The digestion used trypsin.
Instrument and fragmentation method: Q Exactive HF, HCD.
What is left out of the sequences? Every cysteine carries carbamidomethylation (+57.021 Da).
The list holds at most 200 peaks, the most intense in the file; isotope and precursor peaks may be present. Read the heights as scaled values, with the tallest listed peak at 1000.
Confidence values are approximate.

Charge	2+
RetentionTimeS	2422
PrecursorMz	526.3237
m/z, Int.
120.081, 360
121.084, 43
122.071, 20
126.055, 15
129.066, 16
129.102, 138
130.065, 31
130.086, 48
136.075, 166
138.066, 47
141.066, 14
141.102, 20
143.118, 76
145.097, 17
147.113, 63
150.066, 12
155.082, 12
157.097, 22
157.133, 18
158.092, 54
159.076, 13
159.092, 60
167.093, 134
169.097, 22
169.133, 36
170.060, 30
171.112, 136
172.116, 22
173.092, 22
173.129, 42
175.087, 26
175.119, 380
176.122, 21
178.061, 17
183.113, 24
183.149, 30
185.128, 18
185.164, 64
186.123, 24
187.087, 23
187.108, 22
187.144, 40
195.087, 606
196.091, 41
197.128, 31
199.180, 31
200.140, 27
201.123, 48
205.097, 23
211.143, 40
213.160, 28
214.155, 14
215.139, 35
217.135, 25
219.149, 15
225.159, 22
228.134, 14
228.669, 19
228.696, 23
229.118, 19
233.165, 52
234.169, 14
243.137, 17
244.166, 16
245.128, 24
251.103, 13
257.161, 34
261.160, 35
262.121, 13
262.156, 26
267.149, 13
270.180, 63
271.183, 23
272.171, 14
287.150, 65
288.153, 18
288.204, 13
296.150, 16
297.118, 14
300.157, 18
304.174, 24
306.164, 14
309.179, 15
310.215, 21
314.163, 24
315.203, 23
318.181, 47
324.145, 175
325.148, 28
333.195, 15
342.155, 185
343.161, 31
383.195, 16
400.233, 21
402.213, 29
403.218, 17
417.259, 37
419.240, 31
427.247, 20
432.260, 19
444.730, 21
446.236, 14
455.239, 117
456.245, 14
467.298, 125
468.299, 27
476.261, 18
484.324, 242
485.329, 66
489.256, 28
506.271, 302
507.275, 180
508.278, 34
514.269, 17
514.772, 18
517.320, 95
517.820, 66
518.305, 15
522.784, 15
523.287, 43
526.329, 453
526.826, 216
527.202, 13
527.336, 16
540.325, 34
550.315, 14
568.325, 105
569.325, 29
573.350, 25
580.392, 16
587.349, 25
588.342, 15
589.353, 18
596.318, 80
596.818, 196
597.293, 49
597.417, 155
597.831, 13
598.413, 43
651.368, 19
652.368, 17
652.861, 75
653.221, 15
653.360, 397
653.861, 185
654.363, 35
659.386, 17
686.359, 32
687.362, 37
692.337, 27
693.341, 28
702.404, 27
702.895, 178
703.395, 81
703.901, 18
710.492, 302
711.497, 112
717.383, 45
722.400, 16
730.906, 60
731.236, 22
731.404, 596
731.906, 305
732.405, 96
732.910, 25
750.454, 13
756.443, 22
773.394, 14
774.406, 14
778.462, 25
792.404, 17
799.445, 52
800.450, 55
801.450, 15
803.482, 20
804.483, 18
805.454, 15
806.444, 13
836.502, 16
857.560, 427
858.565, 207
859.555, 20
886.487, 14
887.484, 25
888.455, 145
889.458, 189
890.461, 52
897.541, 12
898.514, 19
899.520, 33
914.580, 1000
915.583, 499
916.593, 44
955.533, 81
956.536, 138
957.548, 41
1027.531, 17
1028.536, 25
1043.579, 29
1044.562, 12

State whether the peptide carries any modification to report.
No modification to report.

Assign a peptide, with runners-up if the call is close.
HGFLLPLVR [almost certain]

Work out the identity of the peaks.
120.081 imm F, 121.084 imm F M+1, 158.092 y1-NH3, 167.093 a2, 175.119 y1, 176.122 y1 M+1, 183.149 LP-CO internal, 185.164 LV-CO internal, 195.087 b2, 196.091 b2 M+1, 205.097 GF internal, 211.143 LP internal, 213.160 LV internal, 233.165 FL-CO internal, 234.169 FL-CO internal M+1, 257.161 y2-NH3, 261.160 FL internal, 314.163 a3, 318.181 GFL internal, 324.145 b3-H2O, 325.148 b3-H2O M+1, 333.195 b6++, 342.155 b3, 343.161 b3 M+1, 427.247 a4, 455.239 b4, 456.245 b4 M+1, 467.298 y4-NH3, 468.299 y4-NH3 M+1, 484.324 y4, 485.329 y4 M+1, 517.320 precursor-H2O++, 517.820 precursor-H2O++ M+1, 540.325 a5, 550.315 b5-H2O, 568.325 b5, 569.325 b5 M+1, 710.492 y6, 711.497 y6 M+1, 778.462 b7, 857.560 y7, 858.565 y7 M+1, 914.580 y8, 915.583 y8 M+1, 916.593 y8 M+2

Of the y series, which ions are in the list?
y1, y4, y6, y7 and y8.

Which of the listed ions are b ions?
b2, b3, b4, b5, b6 and b7.

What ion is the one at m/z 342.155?
The peak at m/z 342.155 comes from b3, that is, the first 3 residues (HGF), charge 1+.